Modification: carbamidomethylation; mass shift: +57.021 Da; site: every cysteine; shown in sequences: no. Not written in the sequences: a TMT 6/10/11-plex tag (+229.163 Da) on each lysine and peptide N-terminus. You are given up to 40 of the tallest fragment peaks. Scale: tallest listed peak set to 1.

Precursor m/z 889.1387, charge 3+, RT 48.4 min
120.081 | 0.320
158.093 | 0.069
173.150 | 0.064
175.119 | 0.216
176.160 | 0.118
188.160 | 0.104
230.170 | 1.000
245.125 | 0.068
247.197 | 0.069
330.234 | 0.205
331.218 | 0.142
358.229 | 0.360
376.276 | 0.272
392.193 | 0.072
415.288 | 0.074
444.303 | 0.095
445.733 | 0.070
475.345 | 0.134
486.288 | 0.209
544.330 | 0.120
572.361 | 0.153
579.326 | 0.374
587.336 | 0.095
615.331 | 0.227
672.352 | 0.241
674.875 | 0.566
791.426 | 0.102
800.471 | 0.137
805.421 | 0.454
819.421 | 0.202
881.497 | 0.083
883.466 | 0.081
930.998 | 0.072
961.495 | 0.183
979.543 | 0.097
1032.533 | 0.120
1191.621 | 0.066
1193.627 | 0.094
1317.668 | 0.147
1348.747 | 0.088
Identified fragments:
120.081 imm F
158.093 y1-NH3
175.119 y1
230.170 tag ion
245.125 y2-NH3
330.234 a1
358.229 b1
392.193 y3-NH3
415.288 internal GK
486.288 b2
544.330 internal GKE
579.326 y5
587.336 a3
615.331 b3
672.352 b4
674.875 y10++
791.426 a5
805.421 y7
819.421 b5
883.466 p-NH3+++
930.998 b14++
961.495 b7
1032.533 b8
1193.627 b19-H2O++
1317.668 b11
1348.747 y10
Ranking:
#1 QQEGFAAALGDGKEPEGIFSR (0.99)
PTMs: only the fixed ones
Error: +1.1 ppm
Share of listed intensity explained: 78%
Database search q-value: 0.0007
From protein: Large ribosomal subunit protein bL20m (Mrpl20, Q9CQL4)
Location: 124-144
Protein's organism: Mus musculus
Stretches of unproven order: L9-D11, G12-E14, P15-E16, G17-S20

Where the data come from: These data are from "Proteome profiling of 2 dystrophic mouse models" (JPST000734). This one is from Mus musculus. Experimental condition: strain: C57BL/6 background; material: tibialis anterior muscle; health: mixed: healthy and Duchenne muscular dystrophy models; time: 80 weeks of age; multiplexed genotypes: wild type, mdx, mdx52 (3 mice each); fraction: IEF fraction 43. Proteolysis was carried out with trypsin. Spectra from Q Exactive, fragmentation method HCD.